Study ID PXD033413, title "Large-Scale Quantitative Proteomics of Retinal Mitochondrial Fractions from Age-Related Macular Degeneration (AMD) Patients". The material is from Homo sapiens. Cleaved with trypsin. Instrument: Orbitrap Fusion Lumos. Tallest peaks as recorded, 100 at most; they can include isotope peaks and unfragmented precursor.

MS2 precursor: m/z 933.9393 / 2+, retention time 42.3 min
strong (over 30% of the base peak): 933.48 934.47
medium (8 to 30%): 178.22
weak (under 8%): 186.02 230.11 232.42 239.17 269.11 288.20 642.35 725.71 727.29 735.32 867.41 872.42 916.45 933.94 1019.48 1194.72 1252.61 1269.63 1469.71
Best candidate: MHESLHLFNSIC(cam)NHK
Est. probability: 90%
PTMs: carbamidomethylation on C12 | Calculated mass: 1865.8665 Da | Mass error: -1.3 ppm | Matched intensity: 14% | Bonds covered: 6 of 14 | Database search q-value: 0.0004 | Order taken from the database: M1-H2, S4-L5, N9-K15
Peak annotations: 269.11 [b2], 735.32 [b6], 872.42 [y7], 933.94 [prec++], 1019.48 [y8], 1252.61 [y10-NH3], 1269.63 [y10], 1469.71 [y12]